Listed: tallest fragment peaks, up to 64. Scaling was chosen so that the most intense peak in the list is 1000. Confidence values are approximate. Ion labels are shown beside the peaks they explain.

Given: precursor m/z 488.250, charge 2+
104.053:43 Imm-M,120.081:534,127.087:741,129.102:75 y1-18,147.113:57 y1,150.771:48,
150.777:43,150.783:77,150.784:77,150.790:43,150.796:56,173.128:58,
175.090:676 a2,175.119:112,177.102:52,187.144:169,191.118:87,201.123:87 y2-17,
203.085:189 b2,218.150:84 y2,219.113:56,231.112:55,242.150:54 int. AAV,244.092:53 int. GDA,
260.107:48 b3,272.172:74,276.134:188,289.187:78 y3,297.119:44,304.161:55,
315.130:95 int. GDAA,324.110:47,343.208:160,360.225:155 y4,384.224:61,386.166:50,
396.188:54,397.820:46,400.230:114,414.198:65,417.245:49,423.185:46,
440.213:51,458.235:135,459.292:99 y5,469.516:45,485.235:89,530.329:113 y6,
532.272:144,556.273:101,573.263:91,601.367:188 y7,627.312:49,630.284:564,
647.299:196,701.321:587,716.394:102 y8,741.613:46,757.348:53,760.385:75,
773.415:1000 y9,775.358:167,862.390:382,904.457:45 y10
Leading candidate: AMGDAAVAAAK 0.99
Mods: none
Formula: C40H70N12O14S
Share of listed intensity explained: 35%
Precursor neutral mass: 974.485 Da

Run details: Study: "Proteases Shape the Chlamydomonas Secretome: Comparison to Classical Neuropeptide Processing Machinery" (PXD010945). Organism of origin: Chlamydomonas reinhardtii. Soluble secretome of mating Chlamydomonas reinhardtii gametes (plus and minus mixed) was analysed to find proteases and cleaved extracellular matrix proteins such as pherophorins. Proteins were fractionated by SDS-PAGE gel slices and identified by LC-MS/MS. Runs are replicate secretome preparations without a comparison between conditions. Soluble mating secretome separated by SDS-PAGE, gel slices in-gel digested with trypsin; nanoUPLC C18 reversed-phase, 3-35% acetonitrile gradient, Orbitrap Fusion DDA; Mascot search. The peptides come from proteins digested with trypsin. Recorded on Orbitrap Fusion.